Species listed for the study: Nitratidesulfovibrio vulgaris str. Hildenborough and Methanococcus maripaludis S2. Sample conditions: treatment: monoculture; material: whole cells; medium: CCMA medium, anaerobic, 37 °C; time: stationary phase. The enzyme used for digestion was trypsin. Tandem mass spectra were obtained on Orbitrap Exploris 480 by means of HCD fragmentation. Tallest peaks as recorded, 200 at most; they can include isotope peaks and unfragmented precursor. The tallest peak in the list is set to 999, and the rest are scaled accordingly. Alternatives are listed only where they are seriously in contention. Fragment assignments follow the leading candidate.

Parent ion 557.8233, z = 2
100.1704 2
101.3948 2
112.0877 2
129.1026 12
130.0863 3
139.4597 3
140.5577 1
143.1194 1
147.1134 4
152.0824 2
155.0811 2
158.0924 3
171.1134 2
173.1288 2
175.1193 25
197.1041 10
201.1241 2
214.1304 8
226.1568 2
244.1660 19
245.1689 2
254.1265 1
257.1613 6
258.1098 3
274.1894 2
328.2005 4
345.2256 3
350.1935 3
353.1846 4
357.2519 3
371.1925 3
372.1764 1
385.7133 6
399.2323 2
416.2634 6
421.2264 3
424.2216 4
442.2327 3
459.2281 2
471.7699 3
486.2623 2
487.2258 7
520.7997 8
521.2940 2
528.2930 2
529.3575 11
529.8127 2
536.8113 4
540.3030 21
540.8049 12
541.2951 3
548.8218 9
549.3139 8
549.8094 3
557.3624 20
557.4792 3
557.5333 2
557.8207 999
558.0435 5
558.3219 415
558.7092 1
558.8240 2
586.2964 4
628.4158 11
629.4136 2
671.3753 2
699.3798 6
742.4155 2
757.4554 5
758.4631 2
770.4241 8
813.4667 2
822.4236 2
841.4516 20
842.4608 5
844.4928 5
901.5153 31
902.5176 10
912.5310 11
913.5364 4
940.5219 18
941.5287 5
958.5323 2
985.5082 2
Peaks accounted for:
175.12,y1
274.19,y2
345.23,y3
416.26,y4
628.42,y6
757.46,y7
844.49,y8
901.52,y9
214.13,b2
487.23,b5
586.30,b6
699.38,b7
350.19,b7^2+
770.42,b8
385.71,b8^2+
841.45,b9
421.23,b9^2+
940.52,b10
158.09,y1-NH3
257.16,y2-NH3
328.20,y3-NH3
399.23,y4-NH3
520.80,y10-NH3^2+
197.10,b2-NH3
254.13,b3-NH3
912.53,a10
548.82,p-H2O^2+
549.31,p-NH3^2+
557.82,p^2+
143.12,internal-AV-CO
171.11,internal-AV
112.09,imm. R-NH3
558.32,p^2+ iso1
558.82,p^2+ iso2
629.41,y6 iso1
758.46,y7 iso1
842.46,b9 iso1
902.52,y9 iso1
913.54,a10 iso1
941.53,b10 iso1
Interpretation: GRGSEVLAAVR
Probability correct: 0.99
Close rivals: none
Modifications: none
Chemical formula: C46H83N17O15
Backbone bonds with an ion: 9 of 10
Source protein: GTP1/OBG family:ATP/GTP-binding site motif A (P-loop):TGS domain:Small GTP-binding protein domain (MMP1443, Q6LXA9)
Residues: 133-143
Organism: Methanococcus maripaludis
Measured neutral mass: 1113.632 Da